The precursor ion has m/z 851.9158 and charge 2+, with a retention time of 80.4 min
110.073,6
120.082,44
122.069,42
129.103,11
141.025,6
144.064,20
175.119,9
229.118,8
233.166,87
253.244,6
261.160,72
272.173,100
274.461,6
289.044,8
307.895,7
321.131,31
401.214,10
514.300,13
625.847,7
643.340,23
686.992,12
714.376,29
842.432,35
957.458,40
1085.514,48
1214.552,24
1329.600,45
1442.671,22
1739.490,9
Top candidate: IFLDEQDQAELEPR (near certain)
Chemical formula: C74H115N19O27
Calculated mass: 1701.8210 Da
Precursor mass error: -2.3 ppm
Intensity explained: 78%
Bonds covered: 12 of 13
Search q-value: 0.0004
Protein match: 40S ribosomal protein S7 (GSPATT00015772001, A0DCZ6)
Position in protein: 178-191
Organism: Paramecium tetraurelia
Order not shown by the fragments: I1-F2
Labelled peaks: 272.173 is y(2)+, 233.166 is a(2)+, 261.160 is b(2)+, 1085.514 is y(9)+, 1329.600 is y(11)+, 120.082 is imm(F), 957.458 is y(8)+, 842.432 is y(7)+, 714.376 is y(6)+, 1214.552 is y(10)+, 643.340 is y(5)+, 1442.671 is y(12)+, 514.300 is y(4)+, 401.214 is y(3)+, 175.119 is y(1)+, 229.118 is internal-LD

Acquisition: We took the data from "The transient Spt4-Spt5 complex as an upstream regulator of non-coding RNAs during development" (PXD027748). The sample under study is from Paramecium tetraurelia. Conditions of this sample: material: whole-cell extract; time: beginning of sexual cycle (meiosis); medium: WGP medium, then starved; extract: anti-FLAG immunoprecipitate. Digestion protease: trypsin. The instrument was Q Exactive.